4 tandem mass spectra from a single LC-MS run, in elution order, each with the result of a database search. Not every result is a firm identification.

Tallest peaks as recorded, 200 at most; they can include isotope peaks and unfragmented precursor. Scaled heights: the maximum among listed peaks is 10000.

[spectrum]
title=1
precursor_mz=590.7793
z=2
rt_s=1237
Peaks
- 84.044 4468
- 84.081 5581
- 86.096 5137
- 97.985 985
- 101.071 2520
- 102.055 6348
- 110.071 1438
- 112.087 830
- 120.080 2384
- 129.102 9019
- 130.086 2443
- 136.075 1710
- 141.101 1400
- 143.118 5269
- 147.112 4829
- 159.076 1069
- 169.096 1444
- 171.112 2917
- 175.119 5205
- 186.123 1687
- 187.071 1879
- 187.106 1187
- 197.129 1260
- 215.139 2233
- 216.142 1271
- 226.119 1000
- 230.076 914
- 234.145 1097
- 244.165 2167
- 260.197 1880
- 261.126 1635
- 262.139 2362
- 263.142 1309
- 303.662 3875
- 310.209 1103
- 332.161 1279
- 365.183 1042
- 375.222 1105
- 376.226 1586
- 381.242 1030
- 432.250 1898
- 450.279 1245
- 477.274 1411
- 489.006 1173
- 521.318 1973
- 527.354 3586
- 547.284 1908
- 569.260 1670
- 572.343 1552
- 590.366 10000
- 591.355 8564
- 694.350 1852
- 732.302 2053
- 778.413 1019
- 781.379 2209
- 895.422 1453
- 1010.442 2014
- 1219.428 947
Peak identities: 175.119 y1 +R, 432.250 y3 +AK[+58.0055], 547.284 y4 +D, 694.350 y5 +F, 781.379 y6 +S, 895.422 y7 +N, 1010.442 y8 +D, 171.112 b2 +VA, 143.118 a2, 112.087 imm(R-NH3), 120.080 imm(F)
Proposed sequence: VADNSFDAK[+58.0055]R
Match probability: 75%
Neutral mass: 1179.544 Da

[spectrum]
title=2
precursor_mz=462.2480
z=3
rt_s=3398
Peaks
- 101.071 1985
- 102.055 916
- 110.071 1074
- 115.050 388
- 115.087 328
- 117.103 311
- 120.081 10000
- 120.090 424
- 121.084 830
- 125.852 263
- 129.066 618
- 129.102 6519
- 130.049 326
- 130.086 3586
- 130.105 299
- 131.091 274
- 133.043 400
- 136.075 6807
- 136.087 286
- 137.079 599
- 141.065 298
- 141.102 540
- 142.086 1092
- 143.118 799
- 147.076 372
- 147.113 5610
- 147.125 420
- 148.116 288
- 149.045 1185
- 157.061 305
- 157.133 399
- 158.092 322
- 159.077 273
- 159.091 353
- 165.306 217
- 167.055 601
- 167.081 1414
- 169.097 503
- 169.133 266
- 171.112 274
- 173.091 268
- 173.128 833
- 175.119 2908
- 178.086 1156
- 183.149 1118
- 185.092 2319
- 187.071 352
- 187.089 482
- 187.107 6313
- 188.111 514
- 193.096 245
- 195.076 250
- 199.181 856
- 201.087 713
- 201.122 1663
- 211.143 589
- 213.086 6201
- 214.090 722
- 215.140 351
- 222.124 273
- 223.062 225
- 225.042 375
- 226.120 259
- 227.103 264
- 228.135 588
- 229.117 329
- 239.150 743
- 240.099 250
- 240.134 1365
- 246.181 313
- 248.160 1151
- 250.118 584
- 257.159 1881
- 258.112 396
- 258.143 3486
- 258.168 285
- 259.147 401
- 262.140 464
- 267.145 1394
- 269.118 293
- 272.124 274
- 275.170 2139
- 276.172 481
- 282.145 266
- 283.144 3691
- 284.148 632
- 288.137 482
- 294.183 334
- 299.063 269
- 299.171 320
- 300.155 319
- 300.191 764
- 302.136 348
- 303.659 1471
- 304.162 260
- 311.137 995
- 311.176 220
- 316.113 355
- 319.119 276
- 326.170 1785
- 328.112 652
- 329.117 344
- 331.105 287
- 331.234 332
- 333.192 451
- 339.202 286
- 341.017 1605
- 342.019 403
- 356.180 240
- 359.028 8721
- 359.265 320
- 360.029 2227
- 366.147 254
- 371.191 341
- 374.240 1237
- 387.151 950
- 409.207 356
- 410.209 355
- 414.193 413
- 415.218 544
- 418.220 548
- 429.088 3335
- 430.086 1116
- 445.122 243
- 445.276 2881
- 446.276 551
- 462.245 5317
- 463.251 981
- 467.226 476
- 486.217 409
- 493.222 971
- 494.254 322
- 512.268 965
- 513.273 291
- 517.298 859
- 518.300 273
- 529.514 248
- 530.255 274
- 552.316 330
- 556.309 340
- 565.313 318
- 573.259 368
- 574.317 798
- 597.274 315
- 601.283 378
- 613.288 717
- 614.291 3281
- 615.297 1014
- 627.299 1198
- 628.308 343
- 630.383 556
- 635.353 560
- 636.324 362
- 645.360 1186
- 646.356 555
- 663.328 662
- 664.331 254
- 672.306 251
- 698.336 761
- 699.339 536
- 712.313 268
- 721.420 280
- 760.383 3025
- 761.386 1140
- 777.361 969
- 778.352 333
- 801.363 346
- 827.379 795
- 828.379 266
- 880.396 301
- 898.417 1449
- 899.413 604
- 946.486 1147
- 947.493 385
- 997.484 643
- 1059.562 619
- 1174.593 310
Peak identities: 147.113 y1 +K, 275.170 y2 +Q, 374.240 y3 +V, 445.276 y4 +A, 574.317 y5 +E, 645.360 y6 +A, 760.383 y7 +D, 946.486 y8 +K[+58.0055], 1059.562 y9 +L, 1174.593 y10 +D, 636.324 y11++ +P, 211.143 b2 +LP, 326.170 b3 +D, 129.102 y1-H2O, 130.086 y1-NH3, 257.159 y2-H2O, 258.143 y2-NH3, 556.309 y5-H2O, 183.149 a2, 462.245 p+++, 272.124 AEA internal, 282.145 EAV-H2O internal, 299.171 AVQ internal, 300.155 EAV internal, 316.113 DAE internal, 371.191 AEAV internal, 387.151 DAEA internal, 415.218 DLK[+58.0055] internal, 512.268 PDLK[+58.0055] internal, 627.299 PDLK[+58.0055]D internal, 698.336 PDLK[+58.0055]DA internal, 101.071 imm(Q), 102.055 imm(E), 130.105 y1-H2O iso1, 131.091 y1-NH3 iso1, 148.116 y1 iso1, 259.147 y2-NH3 iso1, 276.172 y2 iso1, 446.276 y4 iso1, 513.273 PDLK[+58.0055] internal iso1, 628.308 PDLK[+58.0055]D internal iso1, 699.339 PDLK[+58.0055]DA internal iso1, 761.386 y7 iso1, 947.493 y8 iso1
Proposed sequence: LPDLK[+58.0055]DAEAVQK
Match probability: 75%
Neutral mass: 1383.722 Da

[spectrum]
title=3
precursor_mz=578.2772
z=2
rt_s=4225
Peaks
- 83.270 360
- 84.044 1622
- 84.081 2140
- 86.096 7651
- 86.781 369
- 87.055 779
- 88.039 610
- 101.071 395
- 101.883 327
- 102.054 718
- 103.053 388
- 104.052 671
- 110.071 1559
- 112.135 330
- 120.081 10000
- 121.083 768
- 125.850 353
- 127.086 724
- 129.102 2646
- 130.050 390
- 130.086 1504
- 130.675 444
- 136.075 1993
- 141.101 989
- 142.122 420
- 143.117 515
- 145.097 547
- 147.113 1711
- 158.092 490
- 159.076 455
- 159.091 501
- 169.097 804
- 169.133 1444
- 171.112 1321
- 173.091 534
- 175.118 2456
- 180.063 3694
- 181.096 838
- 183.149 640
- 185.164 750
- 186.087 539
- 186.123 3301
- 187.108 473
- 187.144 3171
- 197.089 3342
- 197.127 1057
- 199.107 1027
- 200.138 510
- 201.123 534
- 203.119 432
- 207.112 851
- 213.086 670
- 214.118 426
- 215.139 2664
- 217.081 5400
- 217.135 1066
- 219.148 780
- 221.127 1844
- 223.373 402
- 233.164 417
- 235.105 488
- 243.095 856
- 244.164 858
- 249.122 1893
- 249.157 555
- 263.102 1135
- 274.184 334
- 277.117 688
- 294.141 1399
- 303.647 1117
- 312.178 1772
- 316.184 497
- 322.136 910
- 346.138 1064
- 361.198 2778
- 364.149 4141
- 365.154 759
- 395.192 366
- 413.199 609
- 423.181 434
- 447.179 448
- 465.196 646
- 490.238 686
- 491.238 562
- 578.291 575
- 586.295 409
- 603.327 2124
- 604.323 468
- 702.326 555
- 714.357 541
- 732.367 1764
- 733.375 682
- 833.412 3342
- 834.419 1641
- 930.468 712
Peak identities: 147.113 y1 +K, 732.367 y7, 833.412 y8 +T, 235.105 b2 +SF, 322.136 b3 +S, 423.181 b4 +T, 129.102 y1-H2O, 130.086 y1-NH3, 200.138 y2-H2O, 201.123 y2-NH3, 714.357 y7-H2O, 207.112 a2, 294.141 a3, 395.192 a4, 84.044 imm(Q-NH3), 84.081 imm(K-NH3), 87.055 imm(N), 101.071 imm(Q), 120.081 imm(F), 121.083 imm(F) iso1, 733.375 y7 iso1, 834.419 y8 iso1
Proposed sequence: SFSTSAQNNAK isolated at M+1
Match probability: 30%
Neutral mass: 1154.540 Da (M+1 peak)

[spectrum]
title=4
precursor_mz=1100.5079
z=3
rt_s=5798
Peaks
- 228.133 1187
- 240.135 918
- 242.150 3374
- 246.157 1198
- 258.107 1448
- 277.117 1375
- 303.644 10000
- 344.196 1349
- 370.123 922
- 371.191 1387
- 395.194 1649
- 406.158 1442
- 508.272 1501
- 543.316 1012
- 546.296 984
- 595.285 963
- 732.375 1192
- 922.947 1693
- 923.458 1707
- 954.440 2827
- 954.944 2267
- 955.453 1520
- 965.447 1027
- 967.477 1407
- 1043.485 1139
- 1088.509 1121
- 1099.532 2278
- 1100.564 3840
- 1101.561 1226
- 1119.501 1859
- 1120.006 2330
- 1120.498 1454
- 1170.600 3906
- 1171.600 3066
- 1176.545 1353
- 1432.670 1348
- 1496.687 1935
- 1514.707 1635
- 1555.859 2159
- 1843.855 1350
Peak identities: 395.194 y3 +TM[+15.9949]K, 508.272 y4 +I, 967.477 y8, 1496.687 y13, 954.440 y17++, 1119.501 y21++, 242.150 b2 +LQ, 371.191 b3 +E, 277.117 y2-NH3, 303.644 y5-NH3++, 1432.670 y13-CH4SO, 1043.485 b9-H2O, 258.107 QE internal, 406.158 EEF internal, 954.944 y17++ iso1, 955.453 y17++ iso2, 1120.006 y21++ iso1, 1120.498 y21++ iso2
Proposed sequence: LQEEFEATLGASDPNSLADDIDKDTDITM[+15.9949]K isolated at M+1
Match probability: 90%
Mods: oxidation on M29
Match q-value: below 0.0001
Source protein: Mitoguardin 1 (MIGA1, Q8NAN2)
Neutral mass: 3298.502 Da (M+1 peak)
Residues the ladder does not order: L1-Q2, E4-L9, G10-D13, P14-L17, A18-D22, K23-D26, T28-K30

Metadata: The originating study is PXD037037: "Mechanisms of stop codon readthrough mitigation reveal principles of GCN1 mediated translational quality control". Species listed for the study: Caenorhabditis elegans and Homo sapiens. Protease: trypsin. Run on Q Exactive HF, fragmented with HCD.